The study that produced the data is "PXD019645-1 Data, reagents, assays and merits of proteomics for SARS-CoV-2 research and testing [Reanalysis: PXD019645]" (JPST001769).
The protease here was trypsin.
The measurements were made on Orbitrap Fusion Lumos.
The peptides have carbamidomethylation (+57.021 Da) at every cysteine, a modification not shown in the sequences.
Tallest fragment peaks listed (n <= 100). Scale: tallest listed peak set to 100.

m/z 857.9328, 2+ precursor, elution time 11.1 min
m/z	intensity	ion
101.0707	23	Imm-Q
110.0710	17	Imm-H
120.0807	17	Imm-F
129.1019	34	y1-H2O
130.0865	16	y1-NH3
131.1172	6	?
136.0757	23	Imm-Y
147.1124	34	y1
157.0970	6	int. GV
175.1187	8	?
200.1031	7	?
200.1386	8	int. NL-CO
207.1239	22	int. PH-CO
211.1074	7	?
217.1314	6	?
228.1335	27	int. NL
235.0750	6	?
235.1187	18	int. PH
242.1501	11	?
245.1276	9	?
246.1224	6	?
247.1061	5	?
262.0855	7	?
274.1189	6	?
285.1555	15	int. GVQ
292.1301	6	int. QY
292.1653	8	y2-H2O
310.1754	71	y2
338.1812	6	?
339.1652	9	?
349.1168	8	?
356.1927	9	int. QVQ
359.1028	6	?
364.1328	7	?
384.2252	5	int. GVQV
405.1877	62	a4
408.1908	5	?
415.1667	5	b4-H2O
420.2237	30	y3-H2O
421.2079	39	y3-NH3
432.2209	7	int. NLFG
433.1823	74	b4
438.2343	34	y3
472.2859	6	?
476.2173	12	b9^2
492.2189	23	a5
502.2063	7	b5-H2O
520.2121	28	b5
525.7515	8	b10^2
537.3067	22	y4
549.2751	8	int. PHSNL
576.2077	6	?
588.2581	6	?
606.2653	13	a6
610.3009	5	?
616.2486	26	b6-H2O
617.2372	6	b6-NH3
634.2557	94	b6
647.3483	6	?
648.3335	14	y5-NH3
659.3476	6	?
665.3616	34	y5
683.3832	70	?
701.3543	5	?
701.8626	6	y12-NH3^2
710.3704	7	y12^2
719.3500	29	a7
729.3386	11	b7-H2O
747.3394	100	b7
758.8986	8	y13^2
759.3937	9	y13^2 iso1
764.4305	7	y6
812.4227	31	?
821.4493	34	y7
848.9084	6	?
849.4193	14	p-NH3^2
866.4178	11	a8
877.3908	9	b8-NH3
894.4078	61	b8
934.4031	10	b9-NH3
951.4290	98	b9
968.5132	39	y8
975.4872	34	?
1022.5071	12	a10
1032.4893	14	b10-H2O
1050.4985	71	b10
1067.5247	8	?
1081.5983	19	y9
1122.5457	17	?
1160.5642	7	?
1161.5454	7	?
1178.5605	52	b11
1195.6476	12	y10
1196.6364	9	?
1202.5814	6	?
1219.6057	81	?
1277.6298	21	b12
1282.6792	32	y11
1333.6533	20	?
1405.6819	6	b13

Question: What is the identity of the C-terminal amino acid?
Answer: Lysine, K.

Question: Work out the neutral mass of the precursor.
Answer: Subtract 1.00728 from the m/z and multiply the result by 2: 1713.851 Da.

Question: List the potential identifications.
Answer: {"[Gln->pyro-Glu]-QSPHSNLFGVQVQYK": 0.99}

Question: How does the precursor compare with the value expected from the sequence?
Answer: Since the calculated m/z is 857.9310, the error works out to +2.1 ppm.

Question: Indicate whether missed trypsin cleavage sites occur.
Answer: There are none.

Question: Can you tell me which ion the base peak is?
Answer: The ion b7 accounts for m/z 747.3394: the first 7 residues (QSPHSNL), charge 1+.